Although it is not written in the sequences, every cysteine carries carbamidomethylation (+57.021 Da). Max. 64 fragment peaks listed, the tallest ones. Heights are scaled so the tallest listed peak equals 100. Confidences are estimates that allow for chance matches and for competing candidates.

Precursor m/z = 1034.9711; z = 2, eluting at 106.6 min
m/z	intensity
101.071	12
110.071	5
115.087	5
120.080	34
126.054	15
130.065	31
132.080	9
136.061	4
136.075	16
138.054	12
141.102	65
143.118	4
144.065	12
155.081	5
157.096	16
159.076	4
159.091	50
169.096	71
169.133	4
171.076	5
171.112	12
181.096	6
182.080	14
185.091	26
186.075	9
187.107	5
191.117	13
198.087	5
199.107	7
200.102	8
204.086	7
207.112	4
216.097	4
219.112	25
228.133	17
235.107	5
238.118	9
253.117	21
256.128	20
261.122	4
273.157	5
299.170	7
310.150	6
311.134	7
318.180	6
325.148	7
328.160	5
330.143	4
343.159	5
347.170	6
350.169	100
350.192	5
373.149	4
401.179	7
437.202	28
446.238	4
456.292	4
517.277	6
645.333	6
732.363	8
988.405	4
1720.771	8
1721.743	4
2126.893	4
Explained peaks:
y1 +Y: 182.08
y2 +A: 253.12
y3 +P: 350.17
y4 +S: 437.20
b2 +FA: 219.11
b3 +V: 318.18
b4 +Q: 446.24
b5 +A: 517.28
b6 +Q: 645.33
b7 +S: 732.36
y2-18: 235.11
a2: 191.12
internal-PTG-18: 238.12
internal-PTG: 256.13
internal-AVQ: 299.17
internal-QAQ: 328.16
internal-SPTG: 343.16
internal-WGE: 373.15
imm Q: 101.07
imm F: 120.08
imm Y: 136.08
imm W: 159.09
ID: FAVQAQSPTGSWGEWSPAY
ID confidence: 99%
Modified residues: none; Formula: C96H129N23O29; Calculated monoisotopic mass: 2067.9327 Da; Precursor error: -2.4 ppm; Backbone bonds with an ion: 10 of 18; From protein: Fibronectin type III domain containing protein (Bm4801, A0A4E9F3V9); Peptide ends: one end was not made by the enzyme

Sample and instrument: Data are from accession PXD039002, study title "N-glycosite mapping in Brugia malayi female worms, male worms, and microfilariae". Origin (species): Brugia malayi. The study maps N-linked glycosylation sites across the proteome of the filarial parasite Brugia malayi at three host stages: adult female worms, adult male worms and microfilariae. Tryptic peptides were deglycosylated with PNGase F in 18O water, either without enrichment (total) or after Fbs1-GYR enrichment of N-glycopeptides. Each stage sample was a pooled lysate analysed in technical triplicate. Sample conditions: material: microfilariae; time: microfilariae; treatment: PNGase F deglycosylation in 18O water; extract: total tryptic peptides (no enrichment). The proteins had been digested by trypsin. These are HCD spectra acquired on Q Exactive.